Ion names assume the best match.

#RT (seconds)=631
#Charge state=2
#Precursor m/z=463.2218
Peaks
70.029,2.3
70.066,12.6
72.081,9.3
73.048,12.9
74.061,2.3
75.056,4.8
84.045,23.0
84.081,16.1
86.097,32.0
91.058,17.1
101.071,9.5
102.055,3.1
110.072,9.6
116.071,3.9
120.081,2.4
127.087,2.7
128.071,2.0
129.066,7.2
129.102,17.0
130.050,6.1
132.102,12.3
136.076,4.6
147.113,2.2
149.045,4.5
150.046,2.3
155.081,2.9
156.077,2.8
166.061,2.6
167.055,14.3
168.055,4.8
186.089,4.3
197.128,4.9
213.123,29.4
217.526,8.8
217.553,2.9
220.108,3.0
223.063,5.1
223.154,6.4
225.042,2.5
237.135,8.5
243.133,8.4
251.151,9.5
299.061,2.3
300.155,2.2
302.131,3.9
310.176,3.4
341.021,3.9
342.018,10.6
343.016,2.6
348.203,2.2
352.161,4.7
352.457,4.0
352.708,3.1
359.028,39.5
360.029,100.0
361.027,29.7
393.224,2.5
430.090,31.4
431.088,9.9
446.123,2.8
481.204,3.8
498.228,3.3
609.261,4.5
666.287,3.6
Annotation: y1 132.102; b2 237.135; b3 352.161; b4 481.204; b5 609.261; b6 666.287; y2-NH3 243.133; y3-NH3 300.155; Imm-V 72.081; Imm-E-H2O 84.045; Imm-L/I 86.097; Imm-Q 101.071; Imm-E 102.055; Imm-H 110.072
Assignment: VHDEQGQL (almost certain)
Elemental formula: C38H60N12O15
Calculated monoisotopic mass: 924.4301 Da
Explained intensity: 22%
Cleavages seen: 6 of 7
Protein: Uncharacterized protein (HERILL_LOCUS6160, A0A7R8UMF6)
Location: 51-58
Taxon: Hermetia illucens
Neutral mass: 924.429 Da
Order taken from the database: V1-H2

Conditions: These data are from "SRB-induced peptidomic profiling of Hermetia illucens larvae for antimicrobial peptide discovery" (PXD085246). The sample was sourced from Hermetia illucens. Sample details: material: whole larvae; time: fifth-instar larvae, 24 h after challenge; treatment: untreated control; extract: 8 M urea lysate, ultrafiltration filtrate (peptides). No protease step here; the peptides were measured undigested. Recorded with HCD fragmentation (instrument: Q Exactive HF-X).